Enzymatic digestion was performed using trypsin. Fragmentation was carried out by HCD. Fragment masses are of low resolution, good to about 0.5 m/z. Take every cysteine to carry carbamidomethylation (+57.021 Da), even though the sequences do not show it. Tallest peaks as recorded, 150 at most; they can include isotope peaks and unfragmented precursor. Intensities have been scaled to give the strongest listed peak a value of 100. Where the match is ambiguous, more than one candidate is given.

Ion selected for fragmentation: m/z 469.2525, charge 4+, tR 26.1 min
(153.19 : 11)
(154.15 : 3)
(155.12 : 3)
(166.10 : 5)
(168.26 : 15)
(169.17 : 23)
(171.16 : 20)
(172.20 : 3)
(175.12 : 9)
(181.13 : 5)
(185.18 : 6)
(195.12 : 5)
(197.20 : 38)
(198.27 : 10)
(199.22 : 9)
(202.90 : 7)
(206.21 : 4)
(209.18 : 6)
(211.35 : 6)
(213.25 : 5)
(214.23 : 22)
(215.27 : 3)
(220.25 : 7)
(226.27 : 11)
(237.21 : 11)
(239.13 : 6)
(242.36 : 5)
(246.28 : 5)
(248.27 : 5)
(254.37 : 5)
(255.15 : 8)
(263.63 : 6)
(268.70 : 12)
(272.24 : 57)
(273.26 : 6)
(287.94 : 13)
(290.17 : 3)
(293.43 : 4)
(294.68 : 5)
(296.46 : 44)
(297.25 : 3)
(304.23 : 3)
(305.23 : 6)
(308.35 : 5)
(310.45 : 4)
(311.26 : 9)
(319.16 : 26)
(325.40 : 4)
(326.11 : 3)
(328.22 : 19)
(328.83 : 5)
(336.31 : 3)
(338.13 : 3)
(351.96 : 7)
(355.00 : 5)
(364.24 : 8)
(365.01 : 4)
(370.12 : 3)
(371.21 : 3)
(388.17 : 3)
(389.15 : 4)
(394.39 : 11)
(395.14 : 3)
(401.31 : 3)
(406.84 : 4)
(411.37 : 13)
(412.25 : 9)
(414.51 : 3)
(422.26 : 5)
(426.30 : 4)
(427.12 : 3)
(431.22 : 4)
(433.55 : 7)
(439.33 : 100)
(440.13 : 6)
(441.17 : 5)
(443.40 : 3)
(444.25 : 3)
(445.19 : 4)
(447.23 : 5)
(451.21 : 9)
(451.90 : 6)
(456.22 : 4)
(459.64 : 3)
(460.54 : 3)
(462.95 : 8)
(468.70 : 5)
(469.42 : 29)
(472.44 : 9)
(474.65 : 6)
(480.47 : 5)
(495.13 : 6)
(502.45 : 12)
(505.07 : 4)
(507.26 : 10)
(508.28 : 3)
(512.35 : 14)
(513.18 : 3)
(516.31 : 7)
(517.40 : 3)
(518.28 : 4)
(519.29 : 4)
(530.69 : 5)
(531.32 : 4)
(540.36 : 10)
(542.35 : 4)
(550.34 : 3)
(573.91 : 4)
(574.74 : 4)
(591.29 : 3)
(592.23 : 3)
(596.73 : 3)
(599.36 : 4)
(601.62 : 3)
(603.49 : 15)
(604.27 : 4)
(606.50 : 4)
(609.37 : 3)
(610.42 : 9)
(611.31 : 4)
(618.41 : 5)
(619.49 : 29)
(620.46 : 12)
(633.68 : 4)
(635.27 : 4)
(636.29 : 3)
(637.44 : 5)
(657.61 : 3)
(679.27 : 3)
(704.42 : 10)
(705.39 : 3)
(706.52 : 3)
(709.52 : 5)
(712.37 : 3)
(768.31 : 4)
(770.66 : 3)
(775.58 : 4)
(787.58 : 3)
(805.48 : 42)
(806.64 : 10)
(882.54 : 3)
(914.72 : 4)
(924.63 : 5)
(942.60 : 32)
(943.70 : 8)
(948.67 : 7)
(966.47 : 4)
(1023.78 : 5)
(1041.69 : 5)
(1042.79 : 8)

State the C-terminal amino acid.
It is arginine (R).

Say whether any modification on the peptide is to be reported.
No reportable modification.

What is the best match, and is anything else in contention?
GRPQPTPVVHTTTTEPR
Chance of being right: 0.99

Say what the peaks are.
y1 (175.12) | y2 (272.24) | y3 (401.31) | y4 (502.45) | y5 (603.49) | y6 (704.42) | y7 (805.48) | y8 (942.60) | b2 (214.23) | b3 (311.26) | b4 (439.33) | b5++ (268.70) | b6 (637.44) | b6++ (319.16) | y9-H2O++ (512.35) | y11-H2O++ (610.42) | b2-NH3 (197.20) | a4 (411.37) | y11++ or b6-H2O (619.49) | y6 iso1 (705.39) | y7 iso1 (806.64) | y8 iso1 (943.70)

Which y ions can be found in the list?
y1, y2, y3, y4, y5, y6, y7 and y8.

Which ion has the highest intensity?
The peak at m/z 439.33 belongs to b4, i.e. the first 4 residues (GRPQ), charge 1+.